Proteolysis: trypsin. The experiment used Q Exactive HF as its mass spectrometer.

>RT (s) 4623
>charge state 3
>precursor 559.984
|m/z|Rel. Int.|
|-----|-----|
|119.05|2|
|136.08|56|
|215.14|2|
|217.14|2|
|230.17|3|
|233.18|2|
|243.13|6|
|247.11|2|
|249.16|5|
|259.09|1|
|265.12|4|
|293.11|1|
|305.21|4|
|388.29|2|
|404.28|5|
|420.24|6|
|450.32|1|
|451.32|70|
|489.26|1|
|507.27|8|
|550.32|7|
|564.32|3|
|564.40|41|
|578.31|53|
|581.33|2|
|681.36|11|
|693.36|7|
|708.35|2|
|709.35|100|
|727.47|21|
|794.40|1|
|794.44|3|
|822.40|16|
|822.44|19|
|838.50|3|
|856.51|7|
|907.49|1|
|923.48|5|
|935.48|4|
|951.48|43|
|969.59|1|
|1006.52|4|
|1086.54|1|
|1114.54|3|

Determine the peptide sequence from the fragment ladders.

A neutral mass of 1676.930 Da follows from the precursor at m/z 559.984 with charge 3+.

Stepping through the y ions from the C-terminus, beginning from water plus a proton (19.018):
y1 451.32: +432.30 = K(+304.21)
y2 564.40: +113.08 = L/I
y3 727.47: +163.07 = Y
y4 856.51: +129.04 = E
y5 969.59: +113.08 = L/I
MH+ minus the last y ion: 708.35 = a gap that this step does not resolve

b ions, from the N-terminus, starting at a proton (1.007):
b1 420.24: +419.23 = D with the terminal +304.21
b2 507.27: +87.03 = S
b3 578.31: +71.04 = A
b4 709.35: +131.04 = M
b5 822.44: +113.09 = L/I
b6 951.48: +129.04 = E
b7 1114.54: +163.06 = Y
Delta mass, final b ion to full peptide (MH+ minus water): 545.39 = a gap that fits K(+304.21) + L/I (order open)

The peptide in the match is (+304.21)-DSAMLEYLK(+304.21), at 1676.930 Da by calculation. The masses do not tell L from I, so that choice is not read from the ladders.

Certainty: 99%
Assigned peaks:
136.08  imm(Y)
215.14  int(LE-28)
243.13  int(LE)
265.12  int(EY-28)
293.11  int(EY)
305.21  cleaved tag
420.24  b1
451.32  y1
489.26  b2-18
507.27  b2
550.32  a3
564.40  y2
578.31  b3
681.36  a4
709.35  b4
727.47  y3
794.44  a5
822.44  b5
838.50  y4-18
856.51  y4
923.48  a6
951.48  b6
969.59  y5
1086.54  a7
1114.54  b7